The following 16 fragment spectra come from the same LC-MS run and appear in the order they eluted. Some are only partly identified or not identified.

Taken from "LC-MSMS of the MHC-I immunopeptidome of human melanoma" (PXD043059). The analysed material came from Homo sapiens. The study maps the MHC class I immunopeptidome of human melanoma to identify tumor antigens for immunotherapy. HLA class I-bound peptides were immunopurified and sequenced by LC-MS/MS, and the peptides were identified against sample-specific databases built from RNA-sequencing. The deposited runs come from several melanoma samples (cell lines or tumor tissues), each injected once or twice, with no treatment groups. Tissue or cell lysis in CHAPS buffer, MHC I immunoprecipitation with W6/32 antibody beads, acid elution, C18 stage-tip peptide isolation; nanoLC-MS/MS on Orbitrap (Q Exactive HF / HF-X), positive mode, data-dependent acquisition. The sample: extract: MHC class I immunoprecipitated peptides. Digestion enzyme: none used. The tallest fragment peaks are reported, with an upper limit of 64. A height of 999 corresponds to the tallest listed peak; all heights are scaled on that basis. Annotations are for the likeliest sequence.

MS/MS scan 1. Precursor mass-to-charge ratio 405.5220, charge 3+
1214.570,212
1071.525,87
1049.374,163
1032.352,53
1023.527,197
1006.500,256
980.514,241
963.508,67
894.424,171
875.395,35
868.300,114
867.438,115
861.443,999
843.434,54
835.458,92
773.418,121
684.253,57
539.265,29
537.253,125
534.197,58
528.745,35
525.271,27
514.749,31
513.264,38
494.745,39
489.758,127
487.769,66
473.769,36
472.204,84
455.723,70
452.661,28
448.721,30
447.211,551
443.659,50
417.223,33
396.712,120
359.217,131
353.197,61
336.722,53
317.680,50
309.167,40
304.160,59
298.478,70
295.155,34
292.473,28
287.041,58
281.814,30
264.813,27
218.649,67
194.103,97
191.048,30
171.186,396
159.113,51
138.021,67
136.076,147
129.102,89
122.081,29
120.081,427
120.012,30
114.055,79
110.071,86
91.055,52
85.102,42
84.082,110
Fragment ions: -
ID: unidentified
Measured neutral mass: 1213.544 Da

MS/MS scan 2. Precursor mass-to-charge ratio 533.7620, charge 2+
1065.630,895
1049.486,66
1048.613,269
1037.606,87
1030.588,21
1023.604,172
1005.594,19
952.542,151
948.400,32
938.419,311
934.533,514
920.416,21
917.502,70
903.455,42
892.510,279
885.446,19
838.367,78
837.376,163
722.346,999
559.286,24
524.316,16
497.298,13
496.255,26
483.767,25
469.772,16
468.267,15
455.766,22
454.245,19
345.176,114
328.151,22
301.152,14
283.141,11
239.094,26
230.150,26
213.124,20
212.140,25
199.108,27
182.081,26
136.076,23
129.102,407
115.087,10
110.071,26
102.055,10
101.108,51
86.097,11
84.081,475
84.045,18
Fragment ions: -
ID: no peptide assigned
Measured neutral mass: 1065.509 Da

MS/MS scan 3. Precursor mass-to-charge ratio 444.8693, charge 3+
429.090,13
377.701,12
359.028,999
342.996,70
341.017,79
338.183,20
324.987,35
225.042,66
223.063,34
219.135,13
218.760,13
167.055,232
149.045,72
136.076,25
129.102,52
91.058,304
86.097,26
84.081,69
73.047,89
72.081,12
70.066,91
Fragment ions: -
ID: no confident match
Measured neutral mass: 1331.586 Da

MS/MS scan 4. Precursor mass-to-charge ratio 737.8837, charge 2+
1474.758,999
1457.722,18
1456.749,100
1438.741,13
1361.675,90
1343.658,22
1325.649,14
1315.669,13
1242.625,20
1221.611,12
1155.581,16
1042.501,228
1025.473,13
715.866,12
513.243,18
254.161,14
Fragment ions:
1221.611 → y12
254.161 → b2 +RP
1042.501 → b10
1155.581 → b11 +I
1242.625 → b12 +S
1343.658 → b13 +T
1025.473 → b10-NH3
513.243 → b10-NH3²⁺
1325.649 → b13-H2O
1315.669 → a13
1474.758 → parent
ID: RPRGGTSQSDISTL (prob. 90%)
Theoretical neutral mass: 1473.7536 Da
Measured neutral mass: 1473.753 Da

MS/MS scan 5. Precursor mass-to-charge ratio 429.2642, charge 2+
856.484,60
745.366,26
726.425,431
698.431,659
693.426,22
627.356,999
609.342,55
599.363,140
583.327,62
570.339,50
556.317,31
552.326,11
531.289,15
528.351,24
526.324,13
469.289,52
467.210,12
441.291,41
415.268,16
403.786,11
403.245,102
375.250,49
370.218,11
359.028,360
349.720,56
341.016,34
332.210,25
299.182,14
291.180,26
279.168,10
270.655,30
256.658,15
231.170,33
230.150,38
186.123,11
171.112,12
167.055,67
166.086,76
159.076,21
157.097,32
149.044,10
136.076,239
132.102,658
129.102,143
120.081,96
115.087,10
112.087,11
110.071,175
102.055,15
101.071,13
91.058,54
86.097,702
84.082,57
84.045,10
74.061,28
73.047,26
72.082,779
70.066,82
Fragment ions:
132.102 → y1 +L
231.170 → y2 +V
299.182 → b3 +AAR
370.218 → b4 +A
469.289 → b5 +V
570.339 → b6 +T
627.356 → b7 +G
726.425 → b8 +V
552.326 → b6-H2O
609.342 → b7-H2O
115.087 → a2
441.291 → a5
599.363 → a7
698.431 → a8
129.102 → int. GV-CO
157.097 → int. GV
159.076 → int. TG
171.112 → int. AV
72.082 → imm(V)
74.061 → imm(T)
86.097 → imm(L/I)
112.087 → imm(R-NH3)
ID: AARAVTGVL (prob. 90%)
Theoretical neutral mass: 856.5131 Da
Measured neutral mass: 856.514 Da

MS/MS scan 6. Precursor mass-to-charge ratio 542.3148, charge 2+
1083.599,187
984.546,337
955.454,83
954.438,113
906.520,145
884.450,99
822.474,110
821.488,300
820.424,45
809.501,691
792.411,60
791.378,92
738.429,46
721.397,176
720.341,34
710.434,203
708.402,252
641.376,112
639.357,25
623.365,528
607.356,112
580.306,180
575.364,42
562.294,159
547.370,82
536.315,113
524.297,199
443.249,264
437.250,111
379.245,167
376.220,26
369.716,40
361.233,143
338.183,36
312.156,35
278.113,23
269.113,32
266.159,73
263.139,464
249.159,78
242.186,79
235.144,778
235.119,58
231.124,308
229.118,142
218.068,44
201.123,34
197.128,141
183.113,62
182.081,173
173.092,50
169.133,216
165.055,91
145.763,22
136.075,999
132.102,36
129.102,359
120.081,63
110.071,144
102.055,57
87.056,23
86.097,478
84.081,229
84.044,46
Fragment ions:
132.102 → y1 +L
263.139 → y2 +M
242.186 → b2 +KI
379.245 → b3 +H
708.402 → b6 +LSE
821.488 → b7 +L
361.233 → b3-H2O
84.044 → imm(E-H2O)
84.081 → imm(K-NH3)
86.097 → imm(L/I)
102.055 → imm(E)
110.071 → imm(H)
ID: KIHLSELML (prob. 70%); or KIHISELML (prob. 15%)
Measured neutral mass: 1082.615 Da

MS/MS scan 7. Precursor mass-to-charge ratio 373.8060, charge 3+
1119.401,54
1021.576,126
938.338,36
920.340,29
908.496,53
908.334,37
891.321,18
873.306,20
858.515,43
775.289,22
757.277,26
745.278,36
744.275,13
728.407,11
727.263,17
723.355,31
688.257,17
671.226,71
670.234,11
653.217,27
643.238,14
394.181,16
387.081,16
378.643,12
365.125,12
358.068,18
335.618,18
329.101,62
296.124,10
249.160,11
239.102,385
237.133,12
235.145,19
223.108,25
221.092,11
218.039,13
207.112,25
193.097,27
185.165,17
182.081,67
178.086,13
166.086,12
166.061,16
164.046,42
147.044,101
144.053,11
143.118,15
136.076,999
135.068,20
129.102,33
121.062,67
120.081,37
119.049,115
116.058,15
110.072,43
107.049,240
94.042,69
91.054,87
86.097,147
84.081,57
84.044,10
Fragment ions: -
ID: none found
Measured neutral mass: 1118.396 Da

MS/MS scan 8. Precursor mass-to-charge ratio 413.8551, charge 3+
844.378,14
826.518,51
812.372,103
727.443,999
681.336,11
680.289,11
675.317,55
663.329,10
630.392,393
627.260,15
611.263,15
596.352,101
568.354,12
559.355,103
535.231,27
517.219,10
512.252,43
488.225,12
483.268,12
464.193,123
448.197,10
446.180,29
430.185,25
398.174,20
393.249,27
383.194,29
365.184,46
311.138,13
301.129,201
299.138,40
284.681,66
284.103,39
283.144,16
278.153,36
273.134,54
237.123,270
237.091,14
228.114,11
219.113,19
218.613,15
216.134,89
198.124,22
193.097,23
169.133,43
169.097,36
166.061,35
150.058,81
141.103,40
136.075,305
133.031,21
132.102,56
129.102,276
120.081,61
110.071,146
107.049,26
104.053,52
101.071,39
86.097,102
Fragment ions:
150.058 → y1 +M
278.153 → y2 +K
365.184 → y3 +S
512.252 → y4 +F
675.317 → y5 +Y
812.372 → y6 +H
488.225 → y7²⁺ +Y
398.174 → y6-NH3²⁺
237.123 → a2
448.197 → int. HYF
464.193 → int. YYH
535.231 → int. HYFS
611.263 → int. YHYF
104.053 → imm(M)
110.071 → imm(H)
120.081 → imm(F)
136.075 → imm(Y)
ID: TYYHYFSKM (prob. 99%)
Theoretical neutral mass: 1238.5430 Da
Measured neutral mass: 1238.543 Da

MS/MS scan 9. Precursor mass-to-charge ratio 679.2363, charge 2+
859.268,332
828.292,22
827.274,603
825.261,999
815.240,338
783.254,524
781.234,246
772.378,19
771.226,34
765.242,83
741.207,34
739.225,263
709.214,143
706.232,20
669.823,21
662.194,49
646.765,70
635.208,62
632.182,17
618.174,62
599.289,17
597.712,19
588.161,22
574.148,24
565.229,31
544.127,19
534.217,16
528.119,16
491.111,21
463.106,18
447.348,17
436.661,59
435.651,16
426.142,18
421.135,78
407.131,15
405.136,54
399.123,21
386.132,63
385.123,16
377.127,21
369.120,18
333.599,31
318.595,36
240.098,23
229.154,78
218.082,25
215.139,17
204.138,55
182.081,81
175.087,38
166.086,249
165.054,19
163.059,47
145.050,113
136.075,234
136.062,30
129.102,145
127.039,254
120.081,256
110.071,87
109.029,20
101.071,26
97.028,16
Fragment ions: -
ID: no confident match
Measured neutral mass: 1356.458 Da

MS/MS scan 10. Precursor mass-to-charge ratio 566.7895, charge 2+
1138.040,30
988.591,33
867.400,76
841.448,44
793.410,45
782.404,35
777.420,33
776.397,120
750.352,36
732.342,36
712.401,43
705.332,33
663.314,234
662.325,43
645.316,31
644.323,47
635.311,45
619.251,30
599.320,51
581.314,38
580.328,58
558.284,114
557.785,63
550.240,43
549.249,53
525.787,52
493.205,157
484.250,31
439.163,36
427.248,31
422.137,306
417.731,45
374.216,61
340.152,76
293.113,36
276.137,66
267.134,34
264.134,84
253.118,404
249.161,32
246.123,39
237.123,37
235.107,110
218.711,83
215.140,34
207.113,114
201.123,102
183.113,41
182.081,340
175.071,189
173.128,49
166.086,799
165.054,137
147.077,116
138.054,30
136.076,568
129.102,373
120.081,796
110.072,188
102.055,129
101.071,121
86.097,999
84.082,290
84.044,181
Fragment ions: -
ID: no confident match
Measured neutral mass: 1131.564 Da

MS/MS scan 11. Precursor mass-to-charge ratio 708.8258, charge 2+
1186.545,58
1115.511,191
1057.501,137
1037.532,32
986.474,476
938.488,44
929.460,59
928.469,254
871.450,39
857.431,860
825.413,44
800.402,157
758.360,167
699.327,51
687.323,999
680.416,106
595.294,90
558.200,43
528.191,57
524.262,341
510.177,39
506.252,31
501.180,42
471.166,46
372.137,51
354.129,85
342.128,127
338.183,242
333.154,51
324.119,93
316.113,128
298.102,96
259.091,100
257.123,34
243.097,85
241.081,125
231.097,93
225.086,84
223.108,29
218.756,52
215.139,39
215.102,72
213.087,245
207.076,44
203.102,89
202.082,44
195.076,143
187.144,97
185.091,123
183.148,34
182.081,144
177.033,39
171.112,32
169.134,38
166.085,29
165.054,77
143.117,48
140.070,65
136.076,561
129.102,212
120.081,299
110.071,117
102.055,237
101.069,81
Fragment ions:
182.081 → y1 +Y
338.183 → y2 +R
524.262 → y3 +W
687.323 → y4 +Y
800.402 → y5 +I
857.431 → y6 +G
986.474 → y7 +E
1115.511 → y8 +E
506.252 → y3-H2O
143.117 → int. GI-CO
171.112 → int. GI
203.102 → int. ET-CO
213.087 → int. ET-H2O
231.097 → int. ET
241.081 → int. EE-H2O
259.091 → int. EE
298.102 → int. EEG-H2O
316.113 → int. EEG
102.055 → imm(E)
136.076 → imm(Y)
ID: AETEEGIYWRY (prob. 99%)
Theoretical neutral mass: 1415.6357 Da
Measured neutral mass: 1415.637 Da

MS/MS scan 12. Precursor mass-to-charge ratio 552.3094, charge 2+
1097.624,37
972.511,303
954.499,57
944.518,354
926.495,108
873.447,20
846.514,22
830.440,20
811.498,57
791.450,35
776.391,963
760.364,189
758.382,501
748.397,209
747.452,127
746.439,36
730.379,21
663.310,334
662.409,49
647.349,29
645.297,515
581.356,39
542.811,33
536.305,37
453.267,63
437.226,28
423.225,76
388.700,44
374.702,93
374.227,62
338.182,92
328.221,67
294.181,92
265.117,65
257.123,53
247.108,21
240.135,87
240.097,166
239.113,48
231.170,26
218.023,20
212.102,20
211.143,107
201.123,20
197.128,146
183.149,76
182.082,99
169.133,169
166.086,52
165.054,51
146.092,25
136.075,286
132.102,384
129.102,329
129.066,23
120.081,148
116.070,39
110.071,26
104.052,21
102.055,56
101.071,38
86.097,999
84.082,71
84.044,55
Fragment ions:
132.102 → y1 +L
231.170 → y2 +V
328.221 → y3 +P
811.498 → y7
663.310 → b5
776.391 → b6 +L
388.700 → b6²⁺
873.447 → b7 +P
437.226 → b7²⁺
972.511 → b8 +V
645.297 → b5-H2O
758.382 → b6-H2O
954.499 → b8-H2O
102.055 → a1
265.117 → a2
748.397 → a6
944.518 → a8
169.133 → int. PV-CO
183.149 → int. LP-CO
197.128 → int. PV
211.143 → int. LP
84.044 → imm(E-H2O)
86.097 → imm(L/I)
136.075 → imm(Y)
ID: EYVRDLPVL (prob. 90%)
Theoretical neutral mass: 1102.6023 Da
Measured neutral mass: 1102.604 Da

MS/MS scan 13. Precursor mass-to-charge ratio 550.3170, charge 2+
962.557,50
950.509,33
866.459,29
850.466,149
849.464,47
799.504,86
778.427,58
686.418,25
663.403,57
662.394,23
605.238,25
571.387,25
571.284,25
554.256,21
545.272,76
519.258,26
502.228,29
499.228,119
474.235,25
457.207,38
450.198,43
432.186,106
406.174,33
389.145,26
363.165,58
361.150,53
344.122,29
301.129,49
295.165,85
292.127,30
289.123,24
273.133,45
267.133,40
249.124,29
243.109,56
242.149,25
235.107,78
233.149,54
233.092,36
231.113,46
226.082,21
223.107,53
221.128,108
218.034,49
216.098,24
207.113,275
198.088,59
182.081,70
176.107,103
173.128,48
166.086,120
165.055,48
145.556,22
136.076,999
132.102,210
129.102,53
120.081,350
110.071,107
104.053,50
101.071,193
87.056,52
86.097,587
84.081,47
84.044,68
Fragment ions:
132.102 → y1 +L
571.387 → y5
686.418 → y6 +D
799.504 → y7 +I
962.557 → y8 +Y
301.129 → b2 +HY
950.509 → b8-H2O
273.133 → a2
86.097 → imm(L/I)
110.071 → imm(H)
136.076 → imm(Y)
ID: HYIDVARLL (prob. 75%)
Measured neutral mass: 1098.619 Da

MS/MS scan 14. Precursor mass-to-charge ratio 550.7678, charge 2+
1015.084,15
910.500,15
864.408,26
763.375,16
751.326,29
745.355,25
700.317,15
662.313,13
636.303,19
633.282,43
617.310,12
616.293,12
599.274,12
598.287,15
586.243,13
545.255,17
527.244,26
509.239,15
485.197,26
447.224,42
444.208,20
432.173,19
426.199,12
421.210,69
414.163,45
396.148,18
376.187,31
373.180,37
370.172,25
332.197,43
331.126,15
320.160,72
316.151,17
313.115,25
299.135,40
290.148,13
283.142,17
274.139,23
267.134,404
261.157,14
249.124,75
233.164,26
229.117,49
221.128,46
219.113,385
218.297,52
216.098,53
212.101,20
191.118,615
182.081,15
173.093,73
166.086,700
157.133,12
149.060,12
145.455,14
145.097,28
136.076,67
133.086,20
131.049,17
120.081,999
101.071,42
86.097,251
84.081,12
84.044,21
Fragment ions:
166.086 → y1 +F
267.134 → y2 +T
219.113 → b2 +AF
332.197 → b3 +L
447.224 → b4 +D
662.313 → b6 +SQ
249.124 → y2-H2O
320.160 → y3-H2O
421.210 → y4-H2O
636.303 → y6-H2O
751.326 → y7-H2O
864.408 → y8-H2O
745.355 → b7-H2O
191.118 → a2
145.097 → int. TA-CO
173.093 → int. TA
216.098 → int. SQ
229.117 → int. LD
233.164 → int. FL-CO
261.157 → int. FL
274.139 → int. TAT
313.115 → int. DSQ-H2O
316.151 → int. LDS
331.126 → int. DSQ
376.187 → int. FLD
432.173 → int. DSQT
444.208 → int. LDSQ
84.044 → imm(Q-NH3)
86.097 → imm(L/I)
101.071 → imm(Q)
120.081 → imm(F)
ID: AFLDSQTATF (prob. 98%)
Theoretical neutral mass: 1099.5186 Da
Measured neutral mass: 1099.521 Da

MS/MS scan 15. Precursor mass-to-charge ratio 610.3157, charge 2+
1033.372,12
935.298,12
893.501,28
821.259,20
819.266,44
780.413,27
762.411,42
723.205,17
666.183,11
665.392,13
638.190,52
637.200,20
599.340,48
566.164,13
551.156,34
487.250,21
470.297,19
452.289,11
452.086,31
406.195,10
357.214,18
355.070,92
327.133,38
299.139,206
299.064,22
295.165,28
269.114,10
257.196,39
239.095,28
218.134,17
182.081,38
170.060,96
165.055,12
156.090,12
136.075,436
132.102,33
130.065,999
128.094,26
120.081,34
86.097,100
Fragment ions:
132.102 → y1 +L
295.165 → y2 +Y
665.392 → y5 +KLE
780.413 → y6 +D
893.501 → y7 +I
327.133 → b2 +YY
406.195 → y3-H2O
762.411 → y6-H2O
299.139 → a2
357.214 → int. IDK
470.297 → int. IDKL
86.097 → imm(L/I)
136.075 → imm(Y)
ID: YYIDKLEYL (prob. 90%)
Theoretical neutral mass: 1218.6172 Da
Measured neutral mass: 1218.617 Da

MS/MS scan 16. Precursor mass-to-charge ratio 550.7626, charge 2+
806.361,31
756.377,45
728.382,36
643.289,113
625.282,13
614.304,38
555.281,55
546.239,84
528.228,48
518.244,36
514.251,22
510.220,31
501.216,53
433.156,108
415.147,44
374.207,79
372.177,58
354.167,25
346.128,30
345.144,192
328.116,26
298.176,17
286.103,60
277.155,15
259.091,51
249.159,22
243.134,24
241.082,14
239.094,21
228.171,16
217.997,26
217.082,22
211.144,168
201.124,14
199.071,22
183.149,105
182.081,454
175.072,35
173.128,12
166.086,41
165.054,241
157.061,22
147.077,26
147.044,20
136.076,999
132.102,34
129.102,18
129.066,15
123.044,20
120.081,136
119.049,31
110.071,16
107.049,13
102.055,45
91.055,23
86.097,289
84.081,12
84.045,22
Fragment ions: -
ID: none found
Measured neutral mass: 1099.511 Da